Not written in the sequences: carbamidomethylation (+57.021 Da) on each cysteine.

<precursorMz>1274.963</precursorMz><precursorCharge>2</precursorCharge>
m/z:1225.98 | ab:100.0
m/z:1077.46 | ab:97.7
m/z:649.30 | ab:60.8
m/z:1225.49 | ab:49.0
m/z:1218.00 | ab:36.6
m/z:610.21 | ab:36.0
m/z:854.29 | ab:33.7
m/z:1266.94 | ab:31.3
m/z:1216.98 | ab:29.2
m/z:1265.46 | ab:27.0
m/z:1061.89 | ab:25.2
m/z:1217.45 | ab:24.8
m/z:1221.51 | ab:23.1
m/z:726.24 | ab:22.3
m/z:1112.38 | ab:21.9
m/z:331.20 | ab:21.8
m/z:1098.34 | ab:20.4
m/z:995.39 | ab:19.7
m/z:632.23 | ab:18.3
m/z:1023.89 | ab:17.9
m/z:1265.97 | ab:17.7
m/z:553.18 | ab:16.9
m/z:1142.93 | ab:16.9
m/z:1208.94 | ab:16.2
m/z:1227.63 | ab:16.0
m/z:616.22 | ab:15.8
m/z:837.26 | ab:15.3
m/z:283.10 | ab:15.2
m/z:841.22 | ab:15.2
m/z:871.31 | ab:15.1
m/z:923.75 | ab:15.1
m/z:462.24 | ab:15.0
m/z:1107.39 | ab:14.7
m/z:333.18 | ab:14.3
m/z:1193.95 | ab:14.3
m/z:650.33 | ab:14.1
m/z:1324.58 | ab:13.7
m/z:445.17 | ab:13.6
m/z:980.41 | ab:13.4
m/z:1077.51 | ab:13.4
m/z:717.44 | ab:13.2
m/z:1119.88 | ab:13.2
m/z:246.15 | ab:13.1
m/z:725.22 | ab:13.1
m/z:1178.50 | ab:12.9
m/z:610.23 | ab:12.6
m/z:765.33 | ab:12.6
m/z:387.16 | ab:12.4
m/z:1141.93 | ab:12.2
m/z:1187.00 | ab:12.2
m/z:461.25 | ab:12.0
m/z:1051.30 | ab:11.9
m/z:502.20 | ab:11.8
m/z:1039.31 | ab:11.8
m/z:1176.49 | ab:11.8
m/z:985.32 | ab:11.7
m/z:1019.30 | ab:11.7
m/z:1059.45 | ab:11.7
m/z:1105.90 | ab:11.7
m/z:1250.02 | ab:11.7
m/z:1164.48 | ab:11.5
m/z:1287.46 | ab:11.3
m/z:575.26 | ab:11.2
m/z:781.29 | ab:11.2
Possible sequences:
1. QEEGGGSDEEET[+79.9663]GSPSEDGMQSAR	0.50
2. QEEGGGS[+79.9663]DEEETGSPSEDGMQSAR	0.35
Source protein: Periodic tryptophan protein 1 homolog (PWP1, Q13610)
Organism: Homo sapiens
Observed mass: 2547.911 Da
Peak identities for the first candidate: 246.15 [y(2)], 387.16 [b(3)], 461.25 [y(4)], 575.26 [y(5)-NH3], 649.30 [y(6)], 871.31 [b(9)-H2O], 980.41 [y(9)], 1059.45 [y(10)-H2O], 1077.46 [y(10)], 1164.48 [y(11)], 1221.51 [y(12)], 1225.98 [precursor-H3PO4²⁺], 1265.97 [precursor-H2O²⁺], 1287.46 [b(13)-H3PO4]

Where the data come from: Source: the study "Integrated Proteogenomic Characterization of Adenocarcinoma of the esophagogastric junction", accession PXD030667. The sample was taken from Homo sapiens. Protease for the digest: trypsin. Mass spectrometer used: autoflex.